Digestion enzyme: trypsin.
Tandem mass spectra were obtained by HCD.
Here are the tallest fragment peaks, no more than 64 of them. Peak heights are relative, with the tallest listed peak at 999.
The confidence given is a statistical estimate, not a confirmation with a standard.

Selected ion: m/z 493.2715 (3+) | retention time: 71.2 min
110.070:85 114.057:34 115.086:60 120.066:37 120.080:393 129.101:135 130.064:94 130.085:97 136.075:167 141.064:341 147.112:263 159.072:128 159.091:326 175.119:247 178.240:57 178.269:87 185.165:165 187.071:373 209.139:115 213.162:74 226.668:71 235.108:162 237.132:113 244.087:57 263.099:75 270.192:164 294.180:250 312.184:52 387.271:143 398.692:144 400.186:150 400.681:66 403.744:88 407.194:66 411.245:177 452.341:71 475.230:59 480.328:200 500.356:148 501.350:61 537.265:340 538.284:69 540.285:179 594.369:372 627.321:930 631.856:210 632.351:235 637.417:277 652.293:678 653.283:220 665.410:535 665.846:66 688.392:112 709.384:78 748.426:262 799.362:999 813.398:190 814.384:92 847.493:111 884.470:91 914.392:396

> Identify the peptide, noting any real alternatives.
RIPINAWSEVHR
Reliability: 99%

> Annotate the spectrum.
175.119 y1 +R, 411.245 y3 +VH, 540.285 y4 +E, 627.321 y5 +S, 813.398 y6 +W, 270.192 b2 +RI, 480.328 b4 +PI, 594.369 b5 +N, 665.410 b6 +A, 398.692 y6-NH3^2, 637.417 a6, 110.070 imm(H), 159.091 imm(W)

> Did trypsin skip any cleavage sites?
The number of missed sites is 1: after R1.